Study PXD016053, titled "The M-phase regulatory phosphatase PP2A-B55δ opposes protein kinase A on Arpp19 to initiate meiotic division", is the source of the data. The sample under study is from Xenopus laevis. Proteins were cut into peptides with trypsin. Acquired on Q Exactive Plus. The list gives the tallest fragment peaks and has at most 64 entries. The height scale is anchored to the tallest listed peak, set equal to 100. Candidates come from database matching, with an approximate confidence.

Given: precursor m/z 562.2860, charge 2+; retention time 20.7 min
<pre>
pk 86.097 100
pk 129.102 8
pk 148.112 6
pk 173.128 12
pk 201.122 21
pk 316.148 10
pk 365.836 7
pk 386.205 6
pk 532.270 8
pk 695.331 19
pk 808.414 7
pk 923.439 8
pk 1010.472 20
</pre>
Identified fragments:
m/z 532.270: y4
m/z 695.331: y5 +Y
m/z 808.414: y6 +L
m/z 923.439: y7 +D
m/z 1010.472: y8 +S
m/z 201.122: b2 +LS
m/z 316.148: b3 +D
m/z 129.102: y1-H2O
m/z 173.128: a2
m/z 86.097: Imm-L/I
Ranking:
#1 LSDLYQQEK | confident, 99%
Molecular formula: C49H78N12O18
Theoretical neutral mass: 1122.5557 Da
Error: +1.6 ppm
Backbone bonds with an ion: 5 of 8
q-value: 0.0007
Measured neutral mass: 1122.557 Da
Residues whose order the peaks leave open: Q6-K9